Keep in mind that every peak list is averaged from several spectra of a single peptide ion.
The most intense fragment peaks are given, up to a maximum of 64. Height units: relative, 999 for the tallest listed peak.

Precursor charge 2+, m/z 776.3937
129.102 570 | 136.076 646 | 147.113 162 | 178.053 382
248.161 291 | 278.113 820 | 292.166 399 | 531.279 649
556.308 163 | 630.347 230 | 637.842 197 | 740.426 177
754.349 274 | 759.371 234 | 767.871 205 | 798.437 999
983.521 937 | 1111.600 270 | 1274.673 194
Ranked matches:
1. YNYKGQPAVGPETK 99%
Modified residues: none
Chemical formula: C70H106N18O22
Monoisotopic mass: 1550.7729 Da
Bond coverage: 8 of 13
Protein: Ferrienterobactin receptor (fepA, P05825)
Protein positions: 658-671
Species: Escherichia coli
Residues whose order the peaks leave open: Y1-N2, G5-Q6, P7-A8, G10-E12
Ion assignments:
147.113  y1
248.161  y2
531.279  y5
630.347  y6
798.437  y8
983.521  y10
1111.600  y11
556.308  y11++
1274.673  y12
637.842  y12++
278.113  b2
754.349  b6
129.102  y1-H2O
767.871  precursor-NH3++
292.166  int(YK)
136.076  Imm-Y

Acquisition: Organism(s): Escherichia coli. The experiment used HCD for fragmentation.